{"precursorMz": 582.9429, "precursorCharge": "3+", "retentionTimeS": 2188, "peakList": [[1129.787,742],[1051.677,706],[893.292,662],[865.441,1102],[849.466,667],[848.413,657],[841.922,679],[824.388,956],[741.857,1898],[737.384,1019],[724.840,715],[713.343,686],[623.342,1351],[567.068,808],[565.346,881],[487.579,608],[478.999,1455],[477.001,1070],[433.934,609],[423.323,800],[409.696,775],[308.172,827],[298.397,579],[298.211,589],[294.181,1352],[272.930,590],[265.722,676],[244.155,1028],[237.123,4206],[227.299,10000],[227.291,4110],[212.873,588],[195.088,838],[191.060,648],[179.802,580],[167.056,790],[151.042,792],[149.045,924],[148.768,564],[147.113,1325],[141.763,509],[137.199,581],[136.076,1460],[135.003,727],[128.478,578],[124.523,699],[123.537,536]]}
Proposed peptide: TYGHLYM(+15.99)QNSELFK
Est. probability: 99%
Next best: none
PTMs: oxidation on M7 | Elemental formula: C79H115N19O24S | Calculated mass: 1745.8083 Da | Share of listed intensity explained: 29% | Cleavages seen: 7 of 13 | From protein: Glypican-4 (GPC4, O75487) | Protein positions: 127-140 | Organism: Homo sapiens | Measured neutral mass: 1745.807 Da
Labelled peaks: a2 at 237.123 | y12++ at 741.857 | Y immonium at 136.076 | y2 at 294.181 | y5 at 623.342 | y1 at 147.113 | y7 at 865.441 | y6 at 737.384 | internal GHL at 308.172 | y11++ at 713.343 | y7-NH3 at 848.413

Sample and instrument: Species of origin: Homo sapiens. Protease used: trypsin. Spectra were acquired by HCD fragmentation; the instrument was Orbitrap Exploris 480.